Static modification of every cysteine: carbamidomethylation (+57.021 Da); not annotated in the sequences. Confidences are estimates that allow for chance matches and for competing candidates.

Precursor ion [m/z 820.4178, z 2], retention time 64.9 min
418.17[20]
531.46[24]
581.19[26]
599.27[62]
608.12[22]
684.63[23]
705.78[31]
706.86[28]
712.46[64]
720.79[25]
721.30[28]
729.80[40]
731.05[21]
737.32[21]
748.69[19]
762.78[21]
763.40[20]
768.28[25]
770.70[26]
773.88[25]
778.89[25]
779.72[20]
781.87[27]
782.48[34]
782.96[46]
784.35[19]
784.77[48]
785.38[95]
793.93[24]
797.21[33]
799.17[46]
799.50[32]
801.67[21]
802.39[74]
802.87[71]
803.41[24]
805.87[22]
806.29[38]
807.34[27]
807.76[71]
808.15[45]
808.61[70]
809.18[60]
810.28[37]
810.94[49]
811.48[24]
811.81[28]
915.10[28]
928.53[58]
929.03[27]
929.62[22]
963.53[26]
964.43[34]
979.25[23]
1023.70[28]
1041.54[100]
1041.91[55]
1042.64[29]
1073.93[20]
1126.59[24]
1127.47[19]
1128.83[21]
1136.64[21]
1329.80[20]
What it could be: {"MILKIDDVISNSEY": 0.99}
Modifications: none | Theoretical neutral mass: 1638.8175 Da | Residues the ladder does not order: M1-I5, D6-V8, N11-S12, E13-Y14
Identified fragments:
418.17[20] ?
531.46[24] ?
581.19[26] y_5-H2O or b_5-H2O
599.27[62] y_5
608.12[22] ?
684.63[23] ?
705.78[31] ?
706.86[28] ?
712.46[64] y_6
720.79[25] ?
721.30[28] ?
729.80[40] ?
731.05[21] ?
737.32[21] ?
748.69[19] ?
762.78[21] ?
763.40[20] ?
768.28[25] ?
770.70[26] ?
773.88[25] ?
778.89[25] ?
779.72[20] ?
781.87[27] ?
782.48[34] ?
782.96[46] ?
784.35[19] ?
784.77[48] ?
785.38[95] ?
793.93[24] ?
797.21[33] ?
799.17[46] ?
799.50[32] ?
801.67[21] ?
802.39[74] ?
802.87[71] ?
803.41[24] ?
805.87[22] ?
806.29[38] ?
807.34[27] ?
807.76[71] ?
808.15[45] ?
808.61[70] ?
809.18[60] ?
810.28[37] ?
810.94[49] ?
811.48[24] ?
811.81[28] ?
915.10[28] ?
928.53[58] b_8
929.03[27] ?
929.62[22] ?
963.53[26] ?
964.43[34] ?
979.25[23] ?
1023.70[28] b_9-H2O
1041.54[100] y_9
1041.91[55] ?
1042.64[29] ?
1073.93[20] ?
1126.59[24] ?
1127.47[19] ?
1128.83[21] b_10
1136.64[21] y_10-H2O
1329.80[20] b_12

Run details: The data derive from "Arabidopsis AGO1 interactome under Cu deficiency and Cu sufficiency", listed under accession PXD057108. The specimen is from Arabidopsis thaliana. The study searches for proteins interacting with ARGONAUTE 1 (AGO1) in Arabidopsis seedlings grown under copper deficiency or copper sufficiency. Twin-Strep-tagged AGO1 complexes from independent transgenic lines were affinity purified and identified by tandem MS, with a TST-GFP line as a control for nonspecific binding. Sample conditions: strain: Col-0; material: seedlings; time: 12 days growth; extract: Strep-Tactin affinity purification of TST-AGO1 complexes. The protein sample was treated with trypsin for digestion. Data were collected with CID fragmentation on Orbitrap Fusion. Fragment masses are of low resolution, good to about 0.5 m/z.